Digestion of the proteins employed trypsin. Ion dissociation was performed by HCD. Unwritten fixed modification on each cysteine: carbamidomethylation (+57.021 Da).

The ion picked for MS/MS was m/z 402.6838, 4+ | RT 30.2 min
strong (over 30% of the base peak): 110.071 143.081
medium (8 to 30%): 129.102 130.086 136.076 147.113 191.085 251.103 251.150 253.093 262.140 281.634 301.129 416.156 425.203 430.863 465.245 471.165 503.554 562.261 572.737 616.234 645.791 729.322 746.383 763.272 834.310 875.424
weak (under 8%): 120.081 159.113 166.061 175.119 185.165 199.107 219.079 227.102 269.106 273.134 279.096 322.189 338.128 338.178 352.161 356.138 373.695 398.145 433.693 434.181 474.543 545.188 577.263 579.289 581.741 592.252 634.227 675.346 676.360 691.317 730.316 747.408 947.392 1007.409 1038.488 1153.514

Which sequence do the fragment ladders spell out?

The neutral mass is 1606.706 Da for the 4+ precursor at m/z 402.6838.

y ladder (C-terminus first), start = water + proton (19.018):
y1 147.113: +128.095 = K
y2 262.140: +115.027 = D
y3 425.203: +163.063 = Y
y4 562.261: +137.058 = H
y5 675.346: +113.085 = L/I
y6 746.383: +71.037 = A
y7 875.424: +129.041 = E
y8 1038.488: +163.064 = Y
y9 1153.514: +115.026 = D
Last y ion to whole peptide (MH+): 454.20 = a gap (residues unknown)

That gives {454.20}DYEALHYDK; these steps do not settle the rest. Each L may be isoleucine.

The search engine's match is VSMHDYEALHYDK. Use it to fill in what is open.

454.20: VSMH, 454.200 by calculation
The whole peptide comes to 1606.709 Da, against 1606.706 measured.

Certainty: very strong, 99%
Identified fragments:
mz,ion
110.07,immonium H
430.86,y10(3+)
562.26,y4
425.20,y3
191.09,SM-CO internal
645.79,y10(2+)
147.11,y1
129.10,y1-H2O
281.63,y4(2+)
130.09,y1-NH3
253.09,HD internal
136.08,immonium Y
251.10,DY-CO internal
746.38,y6
301.13,HY internal
503.55,y12(3+)
251.15,LH internal
416.16,HDY internal
262.14,y2
875.42,y7
471.17,SMHD internal
675.35,y5
356.14,SMH internal
159.11,a2
269.11,MH internal
577.26,y9(2+)
1153.51,y9
338.13,SMH-H2O internal
279.10,DY internal
474.54,y11(3+)
273.13,HY-CO internal
1038.49,y8
338.18,y5(2+)
373.70,y6(2+)
219.08,SM internal
322.19,ALH internal